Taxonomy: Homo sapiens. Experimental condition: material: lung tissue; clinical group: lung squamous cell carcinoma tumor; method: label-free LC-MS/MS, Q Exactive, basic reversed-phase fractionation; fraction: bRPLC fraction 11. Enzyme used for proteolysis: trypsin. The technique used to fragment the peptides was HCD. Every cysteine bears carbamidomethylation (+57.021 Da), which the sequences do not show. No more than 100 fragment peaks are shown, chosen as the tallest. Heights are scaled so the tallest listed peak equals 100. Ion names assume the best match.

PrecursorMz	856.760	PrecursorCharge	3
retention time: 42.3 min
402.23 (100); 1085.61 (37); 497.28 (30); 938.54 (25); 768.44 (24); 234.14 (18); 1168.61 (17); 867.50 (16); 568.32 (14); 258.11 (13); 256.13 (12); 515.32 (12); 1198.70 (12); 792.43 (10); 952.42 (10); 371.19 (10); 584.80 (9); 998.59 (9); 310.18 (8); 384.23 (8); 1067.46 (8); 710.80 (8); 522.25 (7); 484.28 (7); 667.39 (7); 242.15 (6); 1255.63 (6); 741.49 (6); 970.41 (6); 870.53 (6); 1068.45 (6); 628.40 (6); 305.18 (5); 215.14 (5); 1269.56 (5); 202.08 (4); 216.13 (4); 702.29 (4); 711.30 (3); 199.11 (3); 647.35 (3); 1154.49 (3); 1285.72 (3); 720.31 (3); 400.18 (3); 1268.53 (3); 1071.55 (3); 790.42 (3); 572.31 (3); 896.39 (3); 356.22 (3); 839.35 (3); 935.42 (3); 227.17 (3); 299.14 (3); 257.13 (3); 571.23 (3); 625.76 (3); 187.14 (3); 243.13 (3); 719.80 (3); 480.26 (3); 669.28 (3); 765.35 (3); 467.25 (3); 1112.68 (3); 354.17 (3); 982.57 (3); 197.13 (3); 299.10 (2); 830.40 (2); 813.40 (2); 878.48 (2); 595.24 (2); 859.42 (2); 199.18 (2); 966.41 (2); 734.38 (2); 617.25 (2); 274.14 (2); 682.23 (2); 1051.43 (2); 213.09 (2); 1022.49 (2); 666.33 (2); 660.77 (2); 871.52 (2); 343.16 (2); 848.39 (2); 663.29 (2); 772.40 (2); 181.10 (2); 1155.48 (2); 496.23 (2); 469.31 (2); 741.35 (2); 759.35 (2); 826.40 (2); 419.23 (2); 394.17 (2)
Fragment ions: 234.14 (y2), 305.18 (y3), 402.23 (y4), 515.32 (y5), 628.40 (y6), 741.49 (y7), 870.53 (y8), 998.59 (y9), 839.35 (b8), 952.42 (b9), 1067.46 (b10), 1154.49 (b11), 1268.53 (b12), 216.13 (y2-H2O), 384.23 (y4-H2O), 935.42 (b9-NH3), 625.76 (b12-H2O^2), 669.28 (b13-H2O^2), 719.80 (b14-H2O^2), 720.31 (b14-NH3^2), 256.13 (internal PAS), 343.16 (internal NDI), 356.22 (internal EIL), 371.19 (internal IQE), 484.28 (internal IQEI)
Best candidate: NGPGFHNDIDSNSTIQEILIPASK with an M+1 precursor, probability 75% / NGPGFHNDIDSN[Deamidated]STIQEILIPASK, probability 10% / NGPGFHNDIDSNSTIQ[Deamidated]EILIPASK, probability 5%
Protein: Far upstream element-binding protein 3 (FUBP3, Q96I24)
Taxon: Homo sapiens
Neutral mass: 2567.258 Da (M+1 peak)